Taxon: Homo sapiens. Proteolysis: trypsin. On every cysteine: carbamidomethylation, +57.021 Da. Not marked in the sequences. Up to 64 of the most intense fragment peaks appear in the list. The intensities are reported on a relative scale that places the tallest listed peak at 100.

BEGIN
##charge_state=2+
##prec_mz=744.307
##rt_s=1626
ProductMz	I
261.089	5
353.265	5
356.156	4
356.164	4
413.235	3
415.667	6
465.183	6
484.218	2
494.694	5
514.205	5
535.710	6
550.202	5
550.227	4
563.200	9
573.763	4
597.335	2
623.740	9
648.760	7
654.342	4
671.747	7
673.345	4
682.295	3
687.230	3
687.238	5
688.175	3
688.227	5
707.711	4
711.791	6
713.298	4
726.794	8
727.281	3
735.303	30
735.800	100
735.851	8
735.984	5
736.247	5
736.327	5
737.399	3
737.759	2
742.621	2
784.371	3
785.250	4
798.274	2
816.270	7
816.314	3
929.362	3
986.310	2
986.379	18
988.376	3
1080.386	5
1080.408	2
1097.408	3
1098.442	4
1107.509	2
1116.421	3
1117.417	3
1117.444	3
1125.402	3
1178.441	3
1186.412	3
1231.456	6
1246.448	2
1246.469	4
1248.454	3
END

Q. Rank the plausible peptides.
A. QLMEGLEY[+79.9663]CHK [99%]

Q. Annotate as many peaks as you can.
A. 261.09 (int ME), 356.16 (b3-NH3), 465.18 (y6(2+)), 484.22 (b4-H2O), 623.74 (y9(2+)), 687.23 (y4), 735.30 (parent-H2O(2+)), 735.80 (parent-NH3(2+)), 798.27 (y5-H2O), 816.27 (y5), 929.36 (y6), 986.38 (y7), 1097.41 (y8-H2O), 1186.41 (b9-H2O), 1246.47 (y9)

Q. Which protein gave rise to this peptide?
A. Cyclin-dependent kinase 12 (CDK12, Q9NYV4), residues 842 to 852.

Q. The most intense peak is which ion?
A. m/z 735.800 is labelled parent-NH3(2+), which refers to the whole peptide after loss of ammonia.

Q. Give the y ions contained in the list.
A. y4, y5, y6, y7 and y9.

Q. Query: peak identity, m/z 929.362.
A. The signal at m/z 929.362 is annotated y6: the last 6 residues (LEYCHK), charge 1+.